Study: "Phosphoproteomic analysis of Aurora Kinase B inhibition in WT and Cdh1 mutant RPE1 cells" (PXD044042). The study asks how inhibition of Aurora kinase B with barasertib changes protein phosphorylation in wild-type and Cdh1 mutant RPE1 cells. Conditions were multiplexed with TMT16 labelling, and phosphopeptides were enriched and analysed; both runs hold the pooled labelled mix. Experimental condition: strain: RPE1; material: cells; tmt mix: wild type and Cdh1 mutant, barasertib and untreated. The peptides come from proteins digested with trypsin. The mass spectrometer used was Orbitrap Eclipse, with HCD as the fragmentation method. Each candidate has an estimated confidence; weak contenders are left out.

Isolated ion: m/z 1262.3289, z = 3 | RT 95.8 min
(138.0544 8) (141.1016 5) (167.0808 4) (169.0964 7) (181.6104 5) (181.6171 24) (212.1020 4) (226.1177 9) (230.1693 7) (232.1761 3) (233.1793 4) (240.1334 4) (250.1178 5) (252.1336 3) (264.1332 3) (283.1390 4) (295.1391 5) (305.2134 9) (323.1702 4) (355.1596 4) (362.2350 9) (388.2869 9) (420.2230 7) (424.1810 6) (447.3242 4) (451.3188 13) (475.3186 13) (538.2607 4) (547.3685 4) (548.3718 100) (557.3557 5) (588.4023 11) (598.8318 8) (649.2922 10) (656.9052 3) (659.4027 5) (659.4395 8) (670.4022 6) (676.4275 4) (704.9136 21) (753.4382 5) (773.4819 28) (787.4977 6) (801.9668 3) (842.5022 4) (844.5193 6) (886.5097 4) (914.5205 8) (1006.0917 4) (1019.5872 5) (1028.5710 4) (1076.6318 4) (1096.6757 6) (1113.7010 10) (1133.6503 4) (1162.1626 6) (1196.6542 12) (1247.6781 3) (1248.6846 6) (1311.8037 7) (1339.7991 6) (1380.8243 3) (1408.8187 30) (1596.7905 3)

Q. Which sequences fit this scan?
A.
* (+304.21)-GLLAQGLRPES(+79.97)PPPAGPLLNGAPAGES(+79.97)PQPK(+304.21), probability 99%

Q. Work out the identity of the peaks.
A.
int. PA-CO	141.1016
int. PA	169.0964
int. PQ	226.1177
int. APA	240.1334
cleaved tag	305.2134
int. PQP	323.1702
int. PAGE	355.1596
b1	362.2350
int. PPPAG	420.2230
a2	447.3242
y1	451.3188
b2	475.3186
y2	548.3718
b8++	557.3557
b3	588.4023
y9-H3PO4++	598.8318
y3-NH3	659.4027
b4	659.4395
b10++	670.4022
y3	676.4275
b11-H3PO4++	704.9136
b12-H3PO4++	753.4382
y4	773.4819
b5	787.4977
b13-H3PO4++	801.9668
y5-H3PO4	842.5022
b6	844.5193
b16-H3PO4++	914.5205
b18-H3PO4++	1019.5872
y7-H3PO4	1028.5710
b8-NH3	1096.6757
b8	1113.7010
y9-H3PO4	1196.6542
a10	1311.8037
b10	1339.7991
b11-H3PO4	1408.8187

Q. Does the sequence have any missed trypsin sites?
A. No missed sites.